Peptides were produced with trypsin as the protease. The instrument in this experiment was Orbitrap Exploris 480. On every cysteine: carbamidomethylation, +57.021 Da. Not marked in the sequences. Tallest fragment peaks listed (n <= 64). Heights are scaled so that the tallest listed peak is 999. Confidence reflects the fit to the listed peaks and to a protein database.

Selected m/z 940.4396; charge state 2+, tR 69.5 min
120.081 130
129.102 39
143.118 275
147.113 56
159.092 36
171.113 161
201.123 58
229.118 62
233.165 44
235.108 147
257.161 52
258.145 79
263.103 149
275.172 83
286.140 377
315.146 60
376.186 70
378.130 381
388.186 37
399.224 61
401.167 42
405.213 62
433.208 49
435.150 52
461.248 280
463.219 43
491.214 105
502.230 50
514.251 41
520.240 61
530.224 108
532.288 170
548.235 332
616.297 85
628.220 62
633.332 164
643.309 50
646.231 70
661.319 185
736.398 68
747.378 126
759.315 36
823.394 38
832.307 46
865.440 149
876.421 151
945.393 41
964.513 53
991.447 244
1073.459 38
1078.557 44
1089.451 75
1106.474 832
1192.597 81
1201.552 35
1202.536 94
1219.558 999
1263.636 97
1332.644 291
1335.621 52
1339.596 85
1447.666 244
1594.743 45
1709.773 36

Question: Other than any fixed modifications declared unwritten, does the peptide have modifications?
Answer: No, there is none to report.

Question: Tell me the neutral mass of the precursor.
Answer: It comes to 1878.865 Da, via (m/z − 1.00728) × 2.

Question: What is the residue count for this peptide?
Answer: A total of 16 residues.

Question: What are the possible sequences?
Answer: GIDFDIIDDENTAWQK
Match confidence: 0.99
Could also be: none

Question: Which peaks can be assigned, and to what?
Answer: 120.08 imm. F, 129.10 y1-H2O+, 143.12 a2+, 147.11 y1+, 159.09 imm. W, 171.11 b2+, 201.12 ID-CO internal, 229.12 ID internal, 235.11 DF-CO internal, 257.16 y2-H2O+, 258.15 a3+, 263.10 DF internal, 275.17 y2+, 286.14 b3+, 315.15 WQ internal, 376.19 IDF internal, 378.13 DFD internal, 405.21 a4+, 433.21 b4+, 461.25 y3+, 491.21 IDFD internal, 520.24 a5+, 530.22 b5-H2O+, 532.29 y4+, 548.24 b5+, 633.33 y5+, 643.31 b6-H2O+, 661.32 b6+, 747.38 y6+, 876.42 y7+, 991.45 y8+, 1089.45 y9-NH3+, 1106.47 y9+, 1201.55 y10-H2O+, 1202.54 y10-NH3+, 1219.56 y10+, 1332.64 y11+, 1447.67 y12+, 1594.74 y13+, 1709.77 y14+

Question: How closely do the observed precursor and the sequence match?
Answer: Theory gives m/z 940.4391; the error is then +0.6 ppm.

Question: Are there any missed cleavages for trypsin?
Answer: No missed sites.